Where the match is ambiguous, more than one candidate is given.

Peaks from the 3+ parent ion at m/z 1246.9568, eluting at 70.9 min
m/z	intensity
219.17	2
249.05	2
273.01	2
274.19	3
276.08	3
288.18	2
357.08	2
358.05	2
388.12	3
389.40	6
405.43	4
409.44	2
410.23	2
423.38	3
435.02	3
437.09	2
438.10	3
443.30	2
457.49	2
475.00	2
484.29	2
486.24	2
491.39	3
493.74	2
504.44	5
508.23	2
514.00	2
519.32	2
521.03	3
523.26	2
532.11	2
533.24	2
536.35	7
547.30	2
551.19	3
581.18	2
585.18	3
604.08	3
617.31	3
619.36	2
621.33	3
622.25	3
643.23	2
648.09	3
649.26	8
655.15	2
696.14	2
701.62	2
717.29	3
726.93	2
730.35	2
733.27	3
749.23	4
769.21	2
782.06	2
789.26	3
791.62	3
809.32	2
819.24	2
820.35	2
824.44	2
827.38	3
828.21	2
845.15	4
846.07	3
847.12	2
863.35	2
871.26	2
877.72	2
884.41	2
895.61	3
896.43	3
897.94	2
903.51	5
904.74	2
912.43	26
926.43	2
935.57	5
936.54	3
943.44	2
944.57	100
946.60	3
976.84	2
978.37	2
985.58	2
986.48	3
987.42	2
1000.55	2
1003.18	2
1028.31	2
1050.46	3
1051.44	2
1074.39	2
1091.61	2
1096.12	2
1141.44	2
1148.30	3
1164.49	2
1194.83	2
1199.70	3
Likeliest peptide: GFAFLLPEDTSLSDVFIPPNELNTAM(ox)NGDIVMVR [fairly high, 90%]
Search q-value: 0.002; Precursor neutral mass: 3737.849 Da
Peak annotations: 274.19 is y2+; 276.08 is b3+; 504.44 is y4+; 536.35 is b5+; 617.31 is y5+; 649.26 is b6+; 903.51 is y8+; 1000.55 is y18++; 1050.46 is y9+; 1051.44 is y9+ M+1

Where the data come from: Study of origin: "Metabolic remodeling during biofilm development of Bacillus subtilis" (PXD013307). Sample species: Bacillus subtilis subsp. subtilis NCIB 3610 = ATCC 6051 = DSM 10. Sample details: strain: NCIB 3610; material: pellicle biofilm cells; time: 32 h. The digest was prepared with trypsin. Acquired with HCD fragmentation. MS2 resolution: low (0.5 m/z tolerance).